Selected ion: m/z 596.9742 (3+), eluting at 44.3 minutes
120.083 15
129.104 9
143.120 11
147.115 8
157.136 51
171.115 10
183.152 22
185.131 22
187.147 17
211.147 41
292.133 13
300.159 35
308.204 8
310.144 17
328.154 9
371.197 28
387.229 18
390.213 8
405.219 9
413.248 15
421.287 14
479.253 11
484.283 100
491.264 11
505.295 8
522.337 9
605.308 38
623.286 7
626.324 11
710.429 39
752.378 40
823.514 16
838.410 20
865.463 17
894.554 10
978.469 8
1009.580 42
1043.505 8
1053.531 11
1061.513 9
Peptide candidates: {"LGEEAHVALDQFSTSGK": "90%"}
Formula: C77H121N21O28
Theoretical neutral mass: 1787.8690 Da
Precursor error: +17.7 ppm
Explained intensity: 18%
Backbone bonds with an ion: 7 of 16
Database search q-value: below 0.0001
Protein match: Bifunctional lysylphosphatidylglycerol flippase/synthetase MprF (mprF, A0AB35FXS8)
Precursor neutral mass: 1787.901 Da
Order not shown by the fragments: E4-V7, A8-Q11, S13-G16
Annotated peaks:
120.083,imm(F)
129.104,y1-H2O
143.120,a2
147.115,y1
171.115,b2
300.159,b3
479.253,y5
626.324,y6
838.410,y16++
1053.531,y10
Another precursor seems to contribute: AIDAILIAHEK, 2+, precursor 597.36. Ions: b2 185.131, b4 371.197, b5 484.283, y6 710.429, y7 823.514, y8 894.554, y9 1009.580

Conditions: Sample details: material: bacterial cells; medium: meat simulation medium; time: exponential growth phase. The protease here was trypsin. Spectra were recorded on Q Exactive HF-X using HCD fragmentation.